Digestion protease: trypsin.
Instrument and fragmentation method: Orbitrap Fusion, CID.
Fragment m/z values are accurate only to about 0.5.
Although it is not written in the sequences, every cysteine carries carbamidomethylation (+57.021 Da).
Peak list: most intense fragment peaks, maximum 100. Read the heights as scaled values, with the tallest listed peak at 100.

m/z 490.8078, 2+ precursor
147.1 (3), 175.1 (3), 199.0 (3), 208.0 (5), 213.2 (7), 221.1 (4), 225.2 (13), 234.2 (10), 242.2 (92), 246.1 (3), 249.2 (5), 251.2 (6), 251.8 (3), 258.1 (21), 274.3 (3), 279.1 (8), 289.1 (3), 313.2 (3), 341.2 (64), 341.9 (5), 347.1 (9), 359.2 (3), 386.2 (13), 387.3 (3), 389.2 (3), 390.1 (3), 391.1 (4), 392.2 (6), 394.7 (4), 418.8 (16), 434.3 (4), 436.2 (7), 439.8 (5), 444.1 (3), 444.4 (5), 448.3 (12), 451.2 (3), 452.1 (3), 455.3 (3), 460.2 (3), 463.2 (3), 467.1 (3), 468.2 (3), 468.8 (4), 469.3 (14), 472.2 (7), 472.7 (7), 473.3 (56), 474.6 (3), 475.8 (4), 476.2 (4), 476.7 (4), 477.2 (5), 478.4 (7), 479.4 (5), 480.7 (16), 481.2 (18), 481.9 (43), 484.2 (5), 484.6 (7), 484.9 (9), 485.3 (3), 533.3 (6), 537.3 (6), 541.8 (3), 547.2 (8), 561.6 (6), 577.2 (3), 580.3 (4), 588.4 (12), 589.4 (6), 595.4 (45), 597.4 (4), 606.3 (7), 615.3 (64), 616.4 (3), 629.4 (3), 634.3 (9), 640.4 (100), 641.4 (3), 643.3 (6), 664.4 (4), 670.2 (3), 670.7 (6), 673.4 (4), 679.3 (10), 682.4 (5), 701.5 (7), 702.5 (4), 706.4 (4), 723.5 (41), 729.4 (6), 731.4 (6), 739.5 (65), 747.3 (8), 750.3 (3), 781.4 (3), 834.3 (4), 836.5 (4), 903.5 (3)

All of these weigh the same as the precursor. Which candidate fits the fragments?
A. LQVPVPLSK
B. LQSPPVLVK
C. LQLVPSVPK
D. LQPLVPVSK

A
The b and y ions that match come to 13 for A, 7 for B, 5 for C and 8 for D.

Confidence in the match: 99%
What each peak is:
147.1,y1
225.2,b2-NH3
234.2,y2
242.2,b2
341.2,b3
347.1,y3
481.9,precursor-H2O^2+
537.3,b5
634.3,b6
640.4,y6
641.4,y6 M+1
739.5,y7